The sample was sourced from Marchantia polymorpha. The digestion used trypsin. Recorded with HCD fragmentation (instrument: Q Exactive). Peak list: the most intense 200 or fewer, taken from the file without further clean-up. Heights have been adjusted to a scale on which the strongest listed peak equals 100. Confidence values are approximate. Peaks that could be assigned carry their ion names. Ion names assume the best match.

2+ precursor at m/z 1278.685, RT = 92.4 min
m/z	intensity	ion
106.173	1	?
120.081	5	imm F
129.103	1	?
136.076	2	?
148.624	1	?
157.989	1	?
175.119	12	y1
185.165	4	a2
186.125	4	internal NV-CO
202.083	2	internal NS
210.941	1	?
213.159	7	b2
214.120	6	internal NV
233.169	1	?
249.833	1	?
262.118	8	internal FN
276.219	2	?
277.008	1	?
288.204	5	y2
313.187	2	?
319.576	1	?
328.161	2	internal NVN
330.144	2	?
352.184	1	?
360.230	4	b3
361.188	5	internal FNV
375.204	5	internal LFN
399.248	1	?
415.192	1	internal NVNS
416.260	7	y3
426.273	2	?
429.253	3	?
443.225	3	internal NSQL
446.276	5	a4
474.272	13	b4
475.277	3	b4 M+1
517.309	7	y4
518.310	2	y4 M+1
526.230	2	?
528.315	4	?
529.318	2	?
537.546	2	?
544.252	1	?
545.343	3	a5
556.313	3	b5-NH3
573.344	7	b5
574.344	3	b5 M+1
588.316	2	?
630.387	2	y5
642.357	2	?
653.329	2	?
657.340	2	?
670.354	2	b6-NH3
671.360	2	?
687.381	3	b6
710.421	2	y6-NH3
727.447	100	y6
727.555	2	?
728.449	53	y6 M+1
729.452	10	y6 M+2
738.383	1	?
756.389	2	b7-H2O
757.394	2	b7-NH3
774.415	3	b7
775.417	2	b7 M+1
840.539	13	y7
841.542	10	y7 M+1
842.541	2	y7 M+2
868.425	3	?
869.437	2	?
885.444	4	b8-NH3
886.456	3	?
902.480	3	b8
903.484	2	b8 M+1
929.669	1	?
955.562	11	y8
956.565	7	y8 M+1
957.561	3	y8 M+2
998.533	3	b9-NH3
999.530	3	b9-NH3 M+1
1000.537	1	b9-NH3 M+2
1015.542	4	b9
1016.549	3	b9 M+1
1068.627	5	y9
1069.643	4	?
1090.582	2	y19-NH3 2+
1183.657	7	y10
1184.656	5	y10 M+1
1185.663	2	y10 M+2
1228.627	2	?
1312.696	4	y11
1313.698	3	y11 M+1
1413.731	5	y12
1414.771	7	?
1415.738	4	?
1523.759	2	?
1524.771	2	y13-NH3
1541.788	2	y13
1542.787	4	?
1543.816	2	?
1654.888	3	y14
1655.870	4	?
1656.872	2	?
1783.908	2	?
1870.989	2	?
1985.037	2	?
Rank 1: VLFNVNSQLQTEDIDIPLTQIR
Posterior probability: 0.99
Other candidates: none
Modifications: none | Formula: C113H186N30O37 | Calculated mass: 2555.3595 Da | Cleavages seen: 20 of 21 | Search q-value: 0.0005 | Measured neutral mass: 2555.355 Da | Residues the ladder does not order: V1-L2